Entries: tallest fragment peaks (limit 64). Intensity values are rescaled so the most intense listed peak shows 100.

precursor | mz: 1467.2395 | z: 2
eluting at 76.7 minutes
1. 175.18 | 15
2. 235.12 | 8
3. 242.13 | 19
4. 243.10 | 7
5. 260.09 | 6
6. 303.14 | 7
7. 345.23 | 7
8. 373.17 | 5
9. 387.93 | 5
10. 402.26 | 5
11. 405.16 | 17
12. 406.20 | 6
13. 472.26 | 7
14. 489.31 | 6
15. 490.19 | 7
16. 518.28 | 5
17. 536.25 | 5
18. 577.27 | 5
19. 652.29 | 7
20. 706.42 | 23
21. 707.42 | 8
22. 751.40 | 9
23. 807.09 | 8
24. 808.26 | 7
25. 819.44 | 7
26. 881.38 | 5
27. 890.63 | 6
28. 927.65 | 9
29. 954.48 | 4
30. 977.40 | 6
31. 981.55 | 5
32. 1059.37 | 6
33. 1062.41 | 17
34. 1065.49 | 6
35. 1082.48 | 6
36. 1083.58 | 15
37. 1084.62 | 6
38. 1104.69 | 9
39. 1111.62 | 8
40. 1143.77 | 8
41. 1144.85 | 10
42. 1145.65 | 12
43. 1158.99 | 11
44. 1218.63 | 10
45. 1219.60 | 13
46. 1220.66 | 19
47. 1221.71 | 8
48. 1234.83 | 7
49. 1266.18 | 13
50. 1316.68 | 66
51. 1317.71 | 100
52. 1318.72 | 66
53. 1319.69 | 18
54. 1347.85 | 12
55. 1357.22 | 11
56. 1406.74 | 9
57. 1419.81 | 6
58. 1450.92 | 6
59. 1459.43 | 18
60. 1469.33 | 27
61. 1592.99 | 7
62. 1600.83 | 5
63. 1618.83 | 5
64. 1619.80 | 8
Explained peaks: 175.18 [y1] | 303.14 [y2] | 402.26 [y3] | 489.31 [y4] | 652.29 [y5] | 751.40 [y6] | 1219.60 [y10] | 1316.68 [y11] | 1144.85 [y20^2+] | 242.13 [b2] | 405.16 [b3] | 518.28 [b4] | 981.55 [b8] | 1082.48 [b9] | 472.26 [y4-NH3] | 706.42 [y12-H2O^2+] | 1065.49 [b9-NH3] | 406.20 [b3 iso1]
Candidate: LQYLQGDYTPHTSIPPLEEVYSVQR (confident, 99%)
Mods: none; Formula: C133H201N33O42; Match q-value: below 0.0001; Protein match: Unconventional myosin-X (Myo10, F8VQB6); Position in protein: 1839-1863; Taxon: Mus musculus; Stretches of unproven order: L1-Q2, G6-Y8, P10-I14, P16-E19

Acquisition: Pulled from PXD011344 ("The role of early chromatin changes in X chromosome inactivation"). The sample is from Mus musculus. The sample: strain: TX1072 female embryonic stem cell line or derived clone; material: embryonic stem cell nuclear extract; extract: anti-FLAG immunoprecipitation, on-bead digest. The peptides come from proteins digested with trypsin. Fragmentation by HCD; spectra measured on Orbitrap Fusion. Fragment m/z values are accurate only to about 0.5.